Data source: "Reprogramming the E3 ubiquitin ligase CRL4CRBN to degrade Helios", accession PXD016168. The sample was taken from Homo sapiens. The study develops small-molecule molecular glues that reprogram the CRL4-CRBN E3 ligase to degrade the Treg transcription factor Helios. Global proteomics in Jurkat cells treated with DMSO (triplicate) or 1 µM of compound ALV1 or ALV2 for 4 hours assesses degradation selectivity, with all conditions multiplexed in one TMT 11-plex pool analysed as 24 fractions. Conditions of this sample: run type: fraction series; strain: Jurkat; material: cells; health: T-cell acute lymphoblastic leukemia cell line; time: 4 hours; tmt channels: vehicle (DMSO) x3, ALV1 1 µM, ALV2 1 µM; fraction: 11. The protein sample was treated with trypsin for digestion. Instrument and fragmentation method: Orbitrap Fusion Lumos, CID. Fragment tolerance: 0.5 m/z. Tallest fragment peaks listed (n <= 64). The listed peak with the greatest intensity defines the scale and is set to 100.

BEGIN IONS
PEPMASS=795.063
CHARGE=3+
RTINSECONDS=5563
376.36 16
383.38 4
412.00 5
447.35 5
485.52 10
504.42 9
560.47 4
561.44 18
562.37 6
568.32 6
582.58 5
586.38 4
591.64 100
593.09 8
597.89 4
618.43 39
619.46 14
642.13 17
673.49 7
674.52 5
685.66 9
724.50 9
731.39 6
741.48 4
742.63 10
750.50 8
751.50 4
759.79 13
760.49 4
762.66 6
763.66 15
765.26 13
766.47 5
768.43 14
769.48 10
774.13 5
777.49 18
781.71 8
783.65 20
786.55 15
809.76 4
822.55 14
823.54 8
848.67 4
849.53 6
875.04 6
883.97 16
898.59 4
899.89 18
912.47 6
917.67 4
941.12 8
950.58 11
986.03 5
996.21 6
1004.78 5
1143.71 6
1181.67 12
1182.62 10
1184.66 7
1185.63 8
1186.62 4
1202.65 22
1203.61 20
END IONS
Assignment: IGGDAATTVNNSTPDFGFGGQK(tmt)
Match probability: 99%
Formula: C100[13C]4H160N27[15N]O36; Explained intensity: 59%; Bonds covered: 12 of 21; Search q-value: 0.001; Taxon: Homo sapiens; Observed mass: 2382.167 Da; Residues the ladder does not order: I1-T7, T8-V9, S12-T13, P14-D15
Fragment annotation: y1 376.36, y2 504.42, y3 561.44, y4 618.43, y5 2+ 383.38, y6 822.55, y7 2+ 485.52, y9 1181.67, y9 2+ 591.64, y11 2+ 685.66, y12 2+ 742.63, y15 2+ 899.89, b7 586.38, b9 786.55, b13 1202.65, b16 2+ 781.71, b7-H2O 568.32, b9-H2O 768.43, b13-H2O 1184.66, b13-NH3 1185.63, b13-H2O 2+ 593.09, y3 M+1 562.37, y4 M+1 619.46, y6 M+1 823.54, y9 M+1 1182.62, b13-NH3 M+1 1186.62, b13 M+1 1203.61